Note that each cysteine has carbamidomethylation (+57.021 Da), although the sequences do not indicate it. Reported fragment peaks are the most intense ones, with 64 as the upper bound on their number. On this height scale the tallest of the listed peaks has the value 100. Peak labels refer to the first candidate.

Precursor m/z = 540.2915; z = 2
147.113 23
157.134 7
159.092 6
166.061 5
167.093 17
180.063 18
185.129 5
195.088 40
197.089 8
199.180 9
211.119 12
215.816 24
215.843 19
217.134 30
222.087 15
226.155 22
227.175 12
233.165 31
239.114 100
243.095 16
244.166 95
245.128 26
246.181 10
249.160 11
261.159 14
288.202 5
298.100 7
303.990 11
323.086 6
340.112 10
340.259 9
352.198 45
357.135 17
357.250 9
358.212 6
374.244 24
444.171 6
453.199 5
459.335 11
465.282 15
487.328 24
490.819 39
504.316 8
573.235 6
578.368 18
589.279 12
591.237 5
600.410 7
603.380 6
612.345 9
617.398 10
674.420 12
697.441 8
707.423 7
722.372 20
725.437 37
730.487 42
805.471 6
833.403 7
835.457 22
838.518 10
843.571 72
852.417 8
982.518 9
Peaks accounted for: y1 = 147.113, a2 = 217.134, b2 = 245.128, y2 = 246.181, b3 = 358.212, y6 = 722.372, y7 = 835.457, y8 = 982.518
Best hit: PFIFVDDVK - 70%
Measured neutral mass: 1078.568 Da

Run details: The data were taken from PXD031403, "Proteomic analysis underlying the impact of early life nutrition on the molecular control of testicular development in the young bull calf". Species: Bos taurus. Recorded for this sample: material: testes parenchyma. Enzyme used for proteolysis: trypsin. Instrument: Q Exactive; fragmentation: HCD.